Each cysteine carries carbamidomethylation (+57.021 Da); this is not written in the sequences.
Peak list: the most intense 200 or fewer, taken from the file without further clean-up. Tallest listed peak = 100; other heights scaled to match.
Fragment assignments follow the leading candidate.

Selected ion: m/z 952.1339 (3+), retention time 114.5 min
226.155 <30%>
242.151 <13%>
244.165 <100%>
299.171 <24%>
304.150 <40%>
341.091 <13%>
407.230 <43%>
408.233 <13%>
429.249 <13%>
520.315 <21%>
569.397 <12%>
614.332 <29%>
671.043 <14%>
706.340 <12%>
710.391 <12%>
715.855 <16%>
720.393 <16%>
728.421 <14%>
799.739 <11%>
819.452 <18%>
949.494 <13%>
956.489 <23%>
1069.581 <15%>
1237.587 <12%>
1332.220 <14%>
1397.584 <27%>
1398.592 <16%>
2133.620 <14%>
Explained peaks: y2-H2O 226.155, int. LQ 242.151, y2 244.165, b3 299.171, y3 407.230, y3 isotope 408.233, y4 520.315, b5 614.332, b6-NH3 710.391, y6 720.393, y7 819.452, b9 956.489, b10 1069.581, y10 1237.587, y11 1397.584, y11 isotope 1398.592
Peptide call: ANIMK(prop)LGDGLFLQCCEEVAELYPK
Reliability: tentative
Precursor neutral mass: 2853.380 Da

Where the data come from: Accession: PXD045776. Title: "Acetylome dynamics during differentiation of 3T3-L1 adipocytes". The sample comes from Mus musculus. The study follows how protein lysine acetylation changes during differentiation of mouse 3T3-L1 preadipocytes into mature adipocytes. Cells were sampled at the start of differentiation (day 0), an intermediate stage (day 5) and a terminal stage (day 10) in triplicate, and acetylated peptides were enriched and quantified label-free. Sample conditions: strain: 3T3-L1; material: differentiating adipocyte cells; extract: acetyl-lysine peptide immunoaffinity enrichment. For digestion, trypsin was used. The instrument used was Q Exactive HF.